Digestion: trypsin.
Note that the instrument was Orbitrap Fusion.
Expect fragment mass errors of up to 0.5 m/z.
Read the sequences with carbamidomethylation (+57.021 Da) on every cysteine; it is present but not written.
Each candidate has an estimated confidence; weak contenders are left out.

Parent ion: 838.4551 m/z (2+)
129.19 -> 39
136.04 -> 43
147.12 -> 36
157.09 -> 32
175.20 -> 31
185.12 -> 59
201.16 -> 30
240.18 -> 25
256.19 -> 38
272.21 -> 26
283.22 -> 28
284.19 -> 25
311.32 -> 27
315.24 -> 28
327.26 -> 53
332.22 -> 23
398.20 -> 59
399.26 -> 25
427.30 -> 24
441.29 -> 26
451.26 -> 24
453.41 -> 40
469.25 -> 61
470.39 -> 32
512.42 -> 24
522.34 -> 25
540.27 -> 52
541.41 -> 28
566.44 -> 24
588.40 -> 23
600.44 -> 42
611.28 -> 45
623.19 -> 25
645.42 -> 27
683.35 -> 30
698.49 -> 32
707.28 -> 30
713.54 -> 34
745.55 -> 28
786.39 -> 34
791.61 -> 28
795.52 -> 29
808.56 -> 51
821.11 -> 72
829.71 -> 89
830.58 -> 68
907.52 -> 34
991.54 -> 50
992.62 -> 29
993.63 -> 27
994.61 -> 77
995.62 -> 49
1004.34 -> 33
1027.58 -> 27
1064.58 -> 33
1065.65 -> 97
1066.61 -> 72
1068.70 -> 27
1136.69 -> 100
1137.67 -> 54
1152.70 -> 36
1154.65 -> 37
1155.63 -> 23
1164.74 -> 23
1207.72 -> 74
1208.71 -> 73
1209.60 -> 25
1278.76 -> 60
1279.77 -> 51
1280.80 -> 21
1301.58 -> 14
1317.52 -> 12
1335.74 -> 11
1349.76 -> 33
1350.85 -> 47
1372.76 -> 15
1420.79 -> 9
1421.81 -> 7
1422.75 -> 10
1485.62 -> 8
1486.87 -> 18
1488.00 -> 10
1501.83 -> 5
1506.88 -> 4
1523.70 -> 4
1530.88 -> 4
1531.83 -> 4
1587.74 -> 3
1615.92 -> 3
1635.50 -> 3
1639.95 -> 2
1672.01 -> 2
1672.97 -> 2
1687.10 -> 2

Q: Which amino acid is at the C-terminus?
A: Residue: lysine (K).

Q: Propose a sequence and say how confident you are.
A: SPAAAAAAASVTAAYAIAK
Match probability: 0.99

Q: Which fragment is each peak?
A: 147.12 (y1+); 808.56 (y8+); 907.52 (y9+); 994.61 (y10+); 1065.65 (y11+); 1136.69 (y12+); 1207.72 (y13+); 1278.76 (y14+); 1349.76 (y15+); 1420.79 (y16+); 185.12 (b2+); 256.19 (b3+); 327.26 (b4+); 398.20 (b5+); 469.25 (b6+); 540.27 (b7+); 611.28 (b8+); 129.19 (y1-H2O+); 201.16 (y2-NH3+); 451.26 (b6-H2O+); 522.34 (b7-H2O+); 157.09 (a2+); 441.29 (a6+); 512.42 (a7+); 1501.83 (a18+); 829.71 (prec-H2O++); 136.04 (imm(Y)); 995.62 (y10+ 13C); 1066.61 (y11+ 13C); 1137.67 (y12+ 13C); 1279.77 (y14+ 13C); 1421.81 (y16+ 13C)

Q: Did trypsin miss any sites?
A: No, none.

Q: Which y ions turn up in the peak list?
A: y1, y8, y9, y10, y11, y12, y13, y14, y15 and y16.

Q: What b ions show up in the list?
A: b2, b3, b4, b5, b6, b7 and b8.

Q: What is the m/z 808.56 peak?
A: The signal at m/z 808.56 corresponds to y8+, namely the last 8 residues (TAAYAIAK), charge 1+.